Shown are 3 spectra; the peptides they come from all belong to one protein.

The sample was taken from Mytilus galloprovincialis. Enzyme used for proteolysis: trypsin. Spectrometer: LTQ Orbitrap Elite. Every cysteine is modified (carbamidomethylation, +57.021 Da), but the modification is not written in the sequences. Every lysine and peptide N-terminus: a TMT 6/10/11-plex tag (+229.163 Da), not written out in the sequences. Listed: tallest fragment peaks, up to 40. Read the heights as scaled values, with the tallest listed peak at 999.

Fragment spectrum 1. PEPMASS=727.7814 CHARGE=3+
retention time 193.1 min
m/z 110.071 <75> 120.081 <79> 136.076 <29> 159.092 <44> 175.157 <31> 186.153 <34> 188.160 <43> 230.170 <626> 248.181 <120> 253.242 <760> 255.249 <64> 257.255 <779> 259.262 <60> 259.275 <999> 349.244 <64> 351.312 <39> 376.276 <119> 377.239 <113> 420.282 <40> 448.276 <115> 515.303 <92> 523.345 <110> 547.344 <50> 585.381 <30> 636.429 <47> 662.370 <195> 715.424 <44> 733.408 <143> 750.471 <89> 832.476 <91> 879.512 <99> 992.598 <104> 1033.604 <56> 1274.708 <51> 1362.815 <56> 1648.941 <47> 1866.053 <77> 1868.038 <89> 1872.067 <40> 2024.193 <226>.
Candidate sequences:
#1 FAVDAVKLENLFK | confident, 99%
Peak annotations:
m/z 110.071 <75>(none) 120.081 <79>(Imm-F) 136.076 <29>(none) 159.092 <44>(none) 175.157 <31>(none) 186.153 <34>(none) 188.160 <43>(none) 230.170 <626>(cleaved tag) 248.181 <120>(none) 253.242 <760>(none) 255.249 <64>(none) 257.255 <779>(none) 259.262 <60>(none) 259.275 <999>(none) 349.244 <64>(a1) 351.312 <39>(none) 376.276 <119>(y1) 377.239 <113>(b1) 420.282 <40>(a2) 448.276 <115>(b2) 515.303 <92>(none) 523.345 <110>(y2) 547.344 <50>(b3) 585.381 <30>(none) 636.429 <47>(y3) 662.370 <195>(b4) 715.424 <44>(none) 733.408 <143>(b5) 750.471 <89>(y4) 832.476 <91>(b6) 879.512 <99>(y5) 992.598 <104>(y6) 1033.604 <56>(none) 1274.708 <51>(none) 1362.815 <56>(none) 1648.941 <47>(none) 1866.053 <77>(none) 1868.038 <89>(none) 1872.067 <40>(none) 2024.193 <226>(none).

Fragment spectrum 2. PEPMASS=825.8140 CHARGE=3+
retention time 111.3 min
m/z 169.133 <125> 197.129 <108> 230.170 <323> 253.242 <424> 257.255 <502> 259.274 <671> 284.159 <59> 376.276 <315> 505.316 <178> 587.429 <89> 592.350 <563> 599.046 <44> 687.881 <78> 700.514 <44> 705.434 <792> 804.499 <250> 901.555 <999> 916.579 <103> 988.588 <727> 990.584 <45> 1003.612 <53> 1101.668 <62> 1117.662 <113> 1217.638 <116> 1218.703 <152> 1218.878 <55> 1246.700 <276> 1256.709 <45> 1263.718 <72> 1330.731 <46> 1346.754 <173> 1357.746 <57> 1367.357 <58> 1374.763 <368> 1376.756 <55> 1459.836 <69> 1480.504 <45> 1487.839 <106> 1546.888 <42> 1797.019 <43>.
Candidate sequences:
#1 KLSESNEQISPVLSEK | confident, 99%
Peak annotations:
m/z 169.133 <125>(PV-28 internal) 197.129 <108>(PV internal) 230.170 <323>(cleaved tag) 253.242 <424>(none) 257.255 <502>(none) 259.274 <671>(none) 284.159 <59>(SPV internal) 376.276 <315>(y1) 505.316 <178>(y2) 587.429 <89>(b1) 592.350 <563>(y3) 599.046 <44>(none) 687.881 <78>(b8^2+) 700.514 <44>(b2) 705.434 <792>(y4) 804.499 <250>(y5) 901.555 <999>(y6) 916.579 <103>(b4) 988.588 <727>(y7) 990.584 <45>(none) 1003.612 <53>(b5) 1101.668 <62>(y8) 1117.662 <113>(b6) 1217.638 <116>(none) 1218.703 <152>(a7) 1218.878 <55>(none) 1246.700 <276>(b7) 1256.709 <45>(none) 1263.718 <72>(none) 1330.731 <46>(none) 1346.754 <173>(none) 1357.746 <57>(b8-17) 1367.357 <58>(none) 1374.763 <368>(b8) 1376.756 <55>(none) 1459.836 <69>(none) 1480.504 <45>(none) 1487.839 <106>(b9) 1546.888 <42>(none) 1797.019 <43>(none).

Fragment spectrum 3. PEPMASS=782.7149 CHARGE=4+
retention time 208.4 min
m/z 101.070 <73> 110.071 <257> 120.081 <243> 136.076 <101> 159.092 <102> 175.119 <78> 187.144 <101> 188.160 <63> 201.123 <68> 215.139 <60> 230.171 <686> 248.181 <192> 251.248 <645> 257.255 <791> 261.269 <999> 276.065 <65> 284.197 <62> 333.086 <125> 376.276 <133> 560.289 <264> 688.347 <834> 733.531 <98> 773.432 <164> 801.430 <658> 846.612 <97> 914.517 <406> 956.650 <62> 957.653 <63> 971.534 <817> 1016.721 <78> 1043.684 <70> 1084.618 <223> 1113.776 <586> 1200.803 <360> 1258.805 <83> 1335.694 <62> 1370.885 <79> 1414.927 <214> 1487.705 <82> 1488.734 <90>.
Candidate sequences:
#1 NTDQILGLAGCDLLTISPGLLKK | confident, 99%
Peak annotations:
m/z 101.070 <73>(Imm-Q) 110.071 <257>(none) 120.081 <243>(none) 136.076 <101>(none) 159.092 <102>(none) 175.119 <78>(none) 187.144 <101>(LT-28 internal) 188.160 <63>(none) 201.123 <68>(IS internal) 215.139 <60>(LT internal) 230.171 <686>(cleaved tag) 248.181 <192>(none) 251.248 <645>(none) 257.255 <791>(none) 261.269 <999>(none) 276.065 <65>(CD internal) 284.197 <62>(ILG internal) 333.086 <125>(GCD internal) 376.276 <133>(y1) 560.289 <264>(b3) 688.347 <834>(b4) 733.531 <98>(y2) 773.432 <164>(a5) 801.430 <658>(b5) 846.612 <97>(y3) 914.517 <406>(b6) 956.650 <62>(none) 957.653 <63>(none) 971.534 <817>(b7) 1016.721 <78>(y5) 1043.684 <70>(none) 1084.618 <223>(b8) 1113.776 <586>(y6) 1200.803 <360>(y7) 1258.805 <83>(none) 1335.694 <62>(none) 1370.885 <79>(none) 1414.927 <214>(y9) 1487.705 <82>(none) 1488.734 <90>(none).

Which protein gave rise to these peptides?
Transaldolase (MGAL_10B014335, A0A8B6FQW6).

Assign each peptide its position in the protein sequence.
NTDQILGLAGCDLLTISPGLLKK (239-261), KLSESNEQISPVLSEK (261-276), FAVDAVKLENLFK (314-326).

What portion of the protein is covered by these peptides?
Together they cover 51 out of 330 residues (15%).